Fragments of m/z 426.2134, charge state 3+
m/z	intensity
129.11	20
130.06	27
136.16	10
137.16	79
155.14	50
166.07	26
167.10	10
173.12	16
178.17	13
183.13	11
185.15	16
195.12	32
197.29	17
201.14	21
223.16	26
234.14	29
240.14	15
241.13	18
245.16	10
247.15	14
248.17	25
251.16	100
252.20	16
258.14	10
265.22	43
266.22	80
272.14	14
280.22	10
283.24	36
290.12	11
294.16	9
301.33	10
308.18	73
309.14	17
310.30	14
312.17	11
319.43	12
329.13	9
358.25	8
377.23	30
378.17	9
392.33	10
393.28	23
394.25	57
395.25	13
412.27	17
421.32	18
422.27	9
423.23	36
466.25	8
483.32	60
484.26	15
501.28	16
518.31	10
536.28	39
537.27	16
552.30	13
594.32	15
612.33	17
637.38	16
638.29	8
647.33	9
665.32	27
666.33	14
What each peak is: 137.16 (y1-H2O), 155.14 (y1), 223.16 (a2), 251.16 (b2), 265.22 (y2-H2O), 266.22 (y2-NH3), 280.22 (a3), 283.24 (y2), 308.18 (b3), 412.27 (y3), 421.32 (b4), 466.25 (y4-NH3), 483.32 (y4), 484.26 (y4 iso1), 518.31 (b5-H2O), 536.28 (b5), 537.27 (b5 iso1), 612.33 (y5), 647.33 (b6-H2O), 665.32 (b6), 666.33 (b6 iso1)
Leading candidate: LHGLDEEAEQK[Label:13C(6)15N(2)]
Confidence in the match: 0.99
Other candidates: none
Elemental formula: C47[13C]6H85N13[15N]2O21; Intensity explained: 51%; From protein: DNA replication licensing factor MCM4 (MCM4, P33991); Residues: 429-439; Order taken from the database: L1-H2

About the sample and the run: The sample was sourced from Homo sapiens. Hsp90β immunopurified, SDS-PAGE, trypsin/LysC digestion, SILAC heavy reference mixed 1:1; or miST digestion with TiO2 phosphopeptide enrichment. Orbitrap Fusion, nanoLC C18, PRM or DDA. The data come from Orbitrap Fusion. Fragment m/z values are accurate only to about 0.5.